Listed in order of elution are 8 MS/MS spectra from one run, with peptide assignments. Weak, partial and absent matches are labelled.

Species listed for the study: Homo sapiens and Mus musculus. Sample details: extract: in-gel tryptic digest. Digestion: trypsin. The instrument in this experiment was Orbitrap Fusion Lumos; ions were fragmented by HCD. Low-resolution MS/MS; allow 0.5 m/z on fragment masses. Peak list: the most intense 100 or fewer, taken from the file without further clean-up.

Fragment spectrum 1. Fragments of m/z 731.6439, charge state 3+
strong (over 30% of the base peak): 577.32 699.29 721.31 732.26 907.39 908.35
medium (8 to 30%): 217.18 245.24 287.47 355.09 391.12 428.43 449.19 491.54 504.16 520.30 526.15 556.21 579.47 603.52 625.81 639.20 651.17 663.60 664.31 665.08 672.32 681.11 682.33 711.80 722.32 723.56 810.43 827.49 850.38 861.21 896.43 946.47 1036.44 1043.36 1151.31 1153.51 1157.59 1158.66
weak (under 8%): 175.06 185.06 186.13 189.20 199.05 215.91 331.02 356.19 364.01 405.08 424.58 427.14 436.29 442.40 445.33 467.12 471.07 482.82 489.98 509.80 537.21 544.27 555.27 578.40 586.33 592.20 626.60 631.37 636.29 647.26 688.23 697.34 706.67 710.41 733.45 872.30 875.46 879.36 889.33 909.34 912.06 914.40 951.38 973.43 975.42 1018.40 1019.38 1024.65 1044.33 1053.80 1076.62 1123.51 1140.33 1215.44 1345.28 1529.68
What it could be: unknown
Precursor neutral mass: 2191.910 Da

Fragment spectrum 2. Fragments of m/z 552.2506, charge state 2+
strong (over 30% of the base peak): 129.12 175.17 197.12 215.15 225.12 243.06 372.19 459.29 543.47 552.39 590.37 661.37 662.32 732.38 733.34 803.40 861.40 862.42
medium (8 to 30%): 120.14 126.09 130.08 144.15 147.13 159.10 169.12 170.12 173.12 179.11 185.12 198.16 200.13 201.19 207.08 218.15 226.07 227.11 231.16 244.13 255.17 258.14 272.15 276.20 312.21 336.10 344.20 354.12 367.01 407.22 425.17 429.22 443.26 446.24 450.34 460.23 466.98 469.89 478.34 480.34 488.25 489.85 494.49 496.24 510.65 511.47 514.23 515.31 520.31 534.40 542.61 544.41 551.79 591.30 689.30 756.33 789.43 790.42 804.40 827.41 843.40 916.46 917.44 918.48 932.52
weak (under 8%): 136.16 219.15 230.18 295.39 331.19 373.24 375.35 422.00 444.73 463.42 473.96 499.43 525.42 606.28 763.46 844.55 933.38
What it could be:
- (+42.01)-EAEAAMFHR: 80%
- other: 20%
Precursor neutral mass: 1102.487 Da
Peak assignments: 732.38: y6, 861.40: y7, 661.37: y5, 590.37: y4, 543.47: precursor-H2O²⁺, 459.29: y3, 215.15: a2, 225.12: b2-H2O, 243.06: b2, 862.42: y7 M+1, 175.17: y1, 733.34: y6 M+1, 662.32: y5 M+1, 372.19: b3, 354.12: b3-H2O, 312.21: y2, 843.40: y7-H2O, 144.15: a1, 443.26: b4, 466.98: y8²⁺, 591.30: y4 M+1, 932.52: y8, 496.24: b5-H2O, 460.23: y3 M+1, 425.17: b4-H2O, 514.23: b5, 120.14: imm F, 344.20: a3, 844.55: y7-H2O M+1, 331.19: y5²⁺, 373.24: b3 M+1, 933.38: y8 M+1

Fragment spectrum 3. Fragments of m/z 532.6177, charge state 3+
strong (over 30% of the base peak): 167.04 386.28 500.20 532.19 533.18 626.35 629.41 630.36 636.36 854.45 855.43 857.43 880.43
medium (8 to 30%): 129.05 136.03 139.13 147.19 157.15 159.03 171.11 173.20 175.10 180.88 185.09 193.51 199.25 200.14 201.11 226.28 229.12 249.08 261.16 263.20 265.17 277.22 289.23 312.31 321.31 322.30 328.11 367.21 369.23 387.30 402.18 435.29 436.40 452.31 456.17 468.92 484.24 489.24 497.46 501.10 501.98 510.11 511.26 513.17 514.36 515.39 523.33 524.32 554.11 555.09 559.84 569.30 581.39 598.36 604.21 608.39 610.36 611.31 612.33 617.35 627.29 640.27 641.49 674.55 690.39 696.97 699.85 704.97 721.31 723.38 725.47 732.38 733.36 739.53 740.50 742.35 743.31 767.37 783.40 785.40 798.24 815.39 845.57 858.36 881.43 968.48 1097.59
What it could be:
- (+42.01)-KGVEGLIDIENPNR: 45%
- other: 55%
Precursor neutral mass: 1594.831 Da
Peak assignments: 854.45: b8, 500.20: y4, 626.35: b6, 386.28: y3, 629.41: y5, 855.43: b8 M+1, 857.43: y7, 501.10: y4 M+1, 157.15: y1-H2O, 175.10: y1, 739.53: b7, 598.36: a6, 369.23: y3-NH3, 387.30: y3 M+1, 608.39: b6-H2O, 742.35: y6, 627.29: b6 M+1, 611.31: y5-H2O, 171.11: b1, 200.14: a2, 858.36: y7 M+1, 456.17: b4, 484.24: b9²⁺, 289.23: y2, 513.17: b5

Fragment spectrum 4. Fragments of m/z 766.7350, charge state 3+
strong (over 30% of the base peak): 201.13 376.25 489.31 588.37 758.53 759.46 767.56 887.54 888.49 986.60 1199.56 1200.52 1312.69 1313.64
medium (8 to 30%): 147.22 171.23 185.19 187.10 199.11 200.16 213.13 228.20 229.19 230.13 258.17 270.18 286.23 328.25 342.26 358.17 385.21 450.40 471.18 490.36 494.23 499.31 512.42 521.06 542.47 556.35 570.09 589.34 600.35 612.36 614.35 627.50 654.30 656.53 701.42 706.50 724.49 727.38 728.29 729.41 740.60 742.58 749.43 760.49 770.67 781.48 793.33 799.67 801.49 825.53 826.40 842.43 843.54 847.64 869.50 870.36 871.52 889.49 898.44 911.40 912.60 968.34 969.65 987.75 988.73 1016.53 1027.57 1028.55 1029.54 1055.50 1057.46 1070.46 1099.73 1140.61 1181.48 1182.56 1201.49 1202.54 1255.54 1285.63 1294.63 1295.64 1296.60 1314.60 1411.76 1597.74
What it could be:
- (+42.01)-KLGGTIDDC(+125.05)ELVEGLVLTQK: 55%
- other: 45%
Precursor neutral mass: 2297.183 Da
Peak assignments: 887.54: y8, 1199.56: b10, 1200.52: b10 M+1, 758.53: y7, 376.25: y3, 1312.69: b11, 489.31: y4, 1313.64: b11 M+1, 888.49: y8 M+1, 986.60: y9, 588.37: y5, 987.75: y9 M+1, 842.43: b8, 600.35: b10²⁺, 1070.46: b9, 1181.48: b10-H2O, 258.17: y2-NH3, 799.67: b14²⁺, 147.22: y1, 727.38: b7, 490.36: y4 M+1, 1294.63: b11-H2O, 701.42: y6, 869.50: y8-H2O, 589.34: y5 M+1, 706.50: b12²⁺, 612.36: b6, 1182.56: b10-H2O M+1, 171.23: b3²⁺ or b1, 843.54: b8 M+1, 1295.64: b11-H2O M+1, 1411.76: b12, 1597.74: b14, 1099.73: y10, 499.31: b5

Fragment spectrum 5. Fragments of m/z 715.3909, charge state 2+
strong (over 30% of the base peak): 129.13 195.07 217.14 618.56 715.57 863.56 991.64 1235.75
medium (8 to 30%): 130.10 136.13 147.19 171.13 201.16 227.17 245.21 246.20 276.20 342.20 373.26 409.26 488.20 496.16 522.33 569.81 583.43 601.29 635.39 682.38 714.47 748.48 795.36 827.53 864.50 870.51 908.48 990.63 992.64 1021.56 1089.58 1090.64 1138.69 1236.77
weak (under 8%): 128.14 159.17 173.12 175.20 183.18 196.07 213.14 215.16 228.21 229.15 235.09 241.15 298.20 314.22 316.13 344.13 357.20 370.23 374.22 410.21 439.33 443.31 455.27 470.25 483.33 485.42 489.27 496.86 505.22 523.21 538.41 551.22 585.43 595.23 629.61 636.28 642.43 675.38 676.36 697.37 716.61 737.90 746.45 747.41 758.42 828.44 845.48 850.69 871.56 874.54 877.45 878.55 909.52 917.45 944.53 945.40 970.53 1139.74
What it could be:
- GDPFKDIILYVK with a sodium ion in place of a proton (+21.982 Da); the site is not settled: 90%
Precursor neutral mass: 1428.767 Da
Peak assignments: 618.56: y10²⁺, 195.07: b2, 991.64: y8, 1235.75: y10, 863.56: y7, 129.13: y1-H2O, 147.19: y1, 136.13: imm Y, 1236.77: y10 M+1, 246.20: y2, 992.64: y8 M+1, 522.33: y4, 1138.69: y9, 409.26: y3, 682.38: b6, 748.48: y6, 864.50: y7 M+1, 635.39: y5, 908.48: b8, 1021.56: b9, 569.81: y9²⁺, 795.36: b7, 845.48: y7-H2O, 229.15: y2-NH3, 410.21: y3 M+1, 1139.74: y9 M+1, 523.21: y4 M+1, 636.28: y5 M+1, 909.52: b8 M+1, 439.33: b4

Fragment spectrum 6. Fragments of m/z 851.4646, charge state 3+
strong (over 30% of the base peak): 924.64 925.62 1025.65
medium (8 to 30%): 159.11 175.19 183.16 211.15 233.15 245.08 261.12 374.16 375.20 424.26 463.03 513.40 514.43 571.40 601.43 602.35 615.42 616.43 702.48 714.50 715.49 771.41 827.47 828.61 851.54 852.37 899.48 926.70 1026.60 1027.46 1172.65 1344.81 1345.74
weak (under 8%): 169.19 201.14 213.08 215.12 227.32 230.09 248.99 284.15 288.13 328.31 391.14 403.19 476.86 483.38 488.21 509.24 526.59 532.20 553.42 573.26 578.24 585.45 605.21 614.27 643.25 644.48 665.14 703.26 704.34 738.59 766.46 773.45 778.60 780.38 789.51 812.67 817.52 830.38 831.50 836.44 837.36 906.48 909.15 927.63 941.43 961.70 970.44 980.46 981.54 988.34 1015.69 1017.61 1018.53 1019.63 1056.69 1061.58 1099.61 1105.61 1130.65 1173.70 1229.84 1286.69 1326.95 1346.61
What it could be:
- M(+15.99)ILNLTQSSGFN(+0.98)GFTPLVTLLLR: 98%
Formula: C116H190N28O34S
Precursor error: -0.0 ppm
Precursor neutral mass: 2551.372 Da
Peak assignments: 924.64: y8, 925.62: y8 M+1, 1025.65: y9, 714.50: y6, 463.03: y8²⁺, 615.42: y5, 1026.60: y9 M+1, 261.12: b2, 513.40: y9²⁺, 601.43: b5, 374.16: b3, 827.47: y7, 233.15: a2, 1344.81: y12, 702.48: b6, 616.43: y5 M+1, 175.19: y1, 1172.65: y10, 899.48: b8-H2O, 828.61: y7 M+1, 715.49: y6 M+1, 488.21: b4, 1173.70: y10 M+1, 1061.58: b10, 1229.84: y11, 201.14: y3²⁺, 830.38: b7, 288.13: y2

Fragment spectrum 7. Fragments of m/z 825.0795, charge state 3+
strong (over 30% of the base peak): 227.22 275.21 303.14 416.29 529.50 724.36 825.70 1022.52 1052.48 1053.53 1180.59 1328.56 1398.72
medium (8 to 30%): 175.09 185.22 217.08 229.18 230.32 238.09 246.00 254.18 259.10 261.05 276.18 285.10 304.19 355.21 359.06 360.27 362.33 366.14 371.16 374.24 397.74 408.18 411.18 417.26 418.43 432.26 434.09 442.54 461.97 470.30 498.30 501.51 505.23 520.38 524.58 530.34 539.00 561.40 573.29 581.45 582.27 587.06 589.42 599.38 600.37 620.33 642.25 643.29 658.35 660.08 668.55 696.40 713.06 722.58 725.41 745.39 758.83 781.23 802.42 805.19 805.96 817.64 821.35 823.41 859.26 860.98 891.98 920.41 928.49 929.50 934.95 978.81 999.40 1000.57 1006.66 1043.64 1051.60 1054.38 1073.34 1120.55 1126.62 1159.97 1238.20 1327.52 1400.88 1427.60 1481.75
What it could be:
- (+42.01)-LFLIIANTM(+15.99)AFQNDVYEWAR: 85%
- other: 15%
Formula: C115H169N27O32S
Precursor error: +0.8 ppm
Precursor neutral mass: 2472.217 Da
Peak assignments: 303.14: b2, 416.29: b3, 724.36: y5, 275.21: a2, 1398.72: y11, 1180.59: y9, 1052.48: y8, 529.50: b4, 175.09: y1, 432.26: y3, 725.41: y5 M+1, 417.26: b3 M+1, 928.49: b8, 561.40: y4, 229.18: y2-NH3, 920.41: y7-H2O

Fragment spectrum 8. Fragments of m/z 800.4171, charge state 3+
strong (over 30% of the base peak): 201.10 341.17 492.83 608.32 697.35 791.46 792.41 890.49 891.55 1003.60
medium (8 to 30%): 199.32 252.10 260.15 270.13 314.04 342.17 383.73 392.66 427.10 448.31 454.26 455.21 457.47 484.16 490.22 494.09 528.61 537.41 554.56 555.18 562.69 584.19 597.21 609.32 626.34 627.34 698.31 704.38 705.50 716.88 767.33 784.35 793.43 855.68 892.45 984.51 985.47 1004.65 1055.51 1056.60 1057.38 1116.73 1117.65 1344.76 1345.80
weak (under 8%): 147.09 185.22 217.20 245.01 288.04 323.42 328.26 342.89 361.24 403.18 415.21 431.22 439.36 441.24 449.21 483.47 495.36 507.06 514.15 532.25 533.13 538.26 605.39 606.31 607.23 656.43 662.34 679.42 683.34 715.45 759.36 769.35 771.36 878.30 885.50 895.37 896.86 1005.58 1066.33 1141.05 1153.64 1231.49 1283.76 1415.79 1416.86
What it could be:
- (+42.01)-INALTAASEAAC(+125.05)LIVSVDETIK: 85%
- other: 15%
Formula: C104H175N25O37S
Precursor error: -0.3 ppm
Precursor neutral mass: 2398.229 Da
Peak assignments: 890.49: y8, 1003.60: y9, 791.46: y7, 492.83: b10²⁺, 341.17: b3, 608.32: b6-H2O, 697.35: b7, 891.55: y8 M+1, 528.61: b11²⁺, 1116.73: y10, 704.38: y6, 1004.65: y9 M+1, 454.26: b4, 1055.51: b11, 984.51: b10, 270.13: b2, 626.34: b6, 490.22: y4, 698.31: b7 M+1, 705.50: y6 M+1, 260.15: y2, 555.18: b5, 1344.76: y11, 985.47: b10 M+1, 1117.65: y10 M+1, 252.10: b2-H2O, 1056.60: b11 M+1, 767.33: b8-NH3, 784.35: b8, 455.21: b4 M+1, 895.37: b9-H2O, 361.24: y3, 147.09: y1, 1415.79: y12, 885.50: a9, 679.42: b7-H2O, 1416.86: y12 M+1, 605.39: y5